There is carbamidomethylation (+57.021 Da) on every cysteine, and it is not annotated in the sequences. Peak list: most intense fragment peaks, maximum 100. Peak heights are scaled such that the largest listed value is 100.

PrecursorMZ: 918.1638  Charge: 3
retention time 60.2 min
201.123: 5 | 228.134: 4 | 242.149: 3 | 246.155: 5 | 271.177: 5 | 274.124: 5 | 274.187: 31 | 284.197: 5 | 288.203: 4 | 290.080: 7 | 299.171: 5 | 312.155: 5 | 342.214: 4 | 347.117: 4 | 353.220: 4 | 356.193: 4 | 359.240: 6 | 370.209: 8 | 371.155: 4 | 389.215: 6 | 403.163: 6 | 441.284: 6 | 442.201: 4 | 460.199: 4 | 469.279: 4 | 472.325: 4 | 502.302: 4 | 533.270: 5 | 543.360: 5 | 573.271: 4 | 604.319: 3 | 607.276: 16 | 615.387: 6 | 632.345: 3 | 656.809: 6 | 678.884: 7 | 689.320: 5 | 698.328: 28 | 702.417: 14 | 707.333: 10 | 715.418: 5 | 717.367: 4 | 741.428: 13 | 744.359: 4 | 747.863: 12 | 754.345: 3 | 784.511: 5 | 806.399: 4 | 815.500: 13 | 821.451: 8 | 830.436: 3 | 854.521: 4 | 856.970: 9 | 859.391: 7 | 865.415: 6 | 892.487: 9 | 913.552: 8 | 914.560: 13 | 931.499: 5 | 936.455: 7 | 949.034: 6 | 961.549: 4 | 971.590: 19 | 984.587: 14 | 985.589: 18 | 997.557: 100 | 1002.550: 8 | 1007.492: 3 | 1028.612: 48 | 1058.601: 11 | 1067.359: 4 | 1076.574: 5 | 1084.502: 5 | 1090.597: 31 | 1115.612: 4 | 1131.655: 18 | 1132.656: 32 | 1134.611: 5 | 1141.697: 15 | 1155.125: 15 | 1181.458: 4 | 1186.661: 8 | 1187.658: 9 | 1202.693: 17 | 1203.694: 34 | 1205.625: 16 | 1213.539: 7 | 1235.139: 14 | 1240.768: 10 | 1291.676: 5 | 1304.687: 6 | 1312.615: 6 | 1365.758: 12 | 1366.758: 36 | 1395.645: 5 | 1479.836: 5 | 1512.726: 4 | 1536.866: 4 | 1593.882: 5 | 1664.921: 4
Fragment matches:
y(2) +VR	274.187
y(3) +D	389.215
y(4) +I	502.302
y(5) +L	615.387
y(6) +S	702.417
y(7) +L	815.500
y(8) +V	914.560
y(9) +G	971.590
y(10) +G	1028.612
y(11) +L	1141.697
y(12) +V	1240.768
b(5)	460.199
b(8) +AGR	744.359
b(9) +D	859.391
b(11) +PQ	1084.502
b(12) +E	1213.539
b(12)++	607.276
b(13) +V	1312.615
b(13)++	656.809
b(14)++ +T	707.333
b(15) +V	1512.726
b(16)++ +V	806.399
b(4)-H2O	371.155
b(14)-H2O	1395.645
b(14)-H2O++	698.328
b(15)-H2O++	747.863
int(LGG)	228.134
Peptide matches:
  DATTAAGRDPQEVTVVLGGVLSLIDVR (confident, 99%)
PTMs: none | Chemical formula: C118H202N34O41 | Matched intensity: 31% | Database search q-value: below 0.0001 | Source protein: Dehydrogenase (FRAAL2449, Q0RMZ8) | Residues: 230-256 | Order taken from the database: D1-A5, A6-R8, P10-Q11, V26-R27

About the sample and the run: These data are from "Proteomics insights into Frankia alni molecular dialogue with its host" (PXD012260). Species sampled: Frankia alni ACN14a. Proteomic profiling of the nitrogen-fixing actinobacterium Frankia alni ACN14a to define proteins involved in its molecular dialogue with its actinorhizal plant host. The sample: strain: ACN14a. Proteins were proteolysed with trypsin. The mass spectrometer used for acquisition was Q Exactive.